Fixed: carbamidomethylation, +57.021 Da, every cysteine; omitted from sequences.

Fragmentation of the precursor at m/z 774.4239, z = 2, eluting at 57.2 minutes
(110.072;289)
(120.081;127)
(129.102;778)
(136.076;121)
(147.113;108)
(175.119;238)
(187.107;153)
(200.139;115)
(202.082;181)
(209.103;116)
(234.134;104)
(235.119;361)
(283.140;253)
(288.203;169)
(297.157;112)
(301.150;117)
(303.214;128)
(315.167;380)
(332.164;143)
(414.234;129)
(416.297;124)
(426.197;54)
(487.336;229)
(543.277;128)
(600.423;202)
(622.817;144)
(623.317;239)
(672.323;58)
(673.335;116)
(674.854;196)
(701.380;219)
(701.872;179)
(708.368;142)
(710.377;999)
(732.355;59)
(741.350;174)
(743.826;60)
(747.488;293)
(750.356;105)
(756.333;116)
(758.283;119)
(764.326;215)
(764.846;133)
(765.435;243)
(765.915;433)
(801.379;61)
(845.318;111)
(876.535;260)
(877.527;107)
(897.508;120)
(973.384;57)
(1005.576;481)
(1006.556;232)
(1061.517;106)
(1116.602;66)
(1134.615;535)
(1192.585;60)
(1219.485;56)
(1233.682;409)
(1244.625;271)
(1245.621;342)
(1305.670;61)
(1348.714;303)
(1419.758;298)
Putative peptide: KADVEEEFLALRK
How sure: 99%
Modified residues: none
Calculated monoisotopic mass: 1546.8355 Da
Intensity explained: 61%
From protein: Proliferation marker protein Ki-67 (MKI67, P46013)
Organism: Homo sapiens
Fragment ions:
mz,ion
710.377,y12++
129.102,y1-H2O
1134.615,y9
1005.576,y8
765.915,prec-NH3++
1233.682,y10
315.167,b3
1245.621,b11
1348.714,y11
1419.758,y12
747.488,y6
876.535,y7
623.317,b11++
487.336,y4
701.380,b12++
600.423,y5
674.854,y11++
701.872,y12-NH3++
414.234,b4
303.214,y2
543.277,b5
120.081,imm F
416.297,y3
200.139,b2
297.157,b3-H2O
147.113,y1
1061.517,b9
1116.602,y9-H2O
672.323,b6

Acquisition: Species: Homo sapiens. Sample details: method: label-free. Protein cleavage by trypsin. Fragmented by HCD.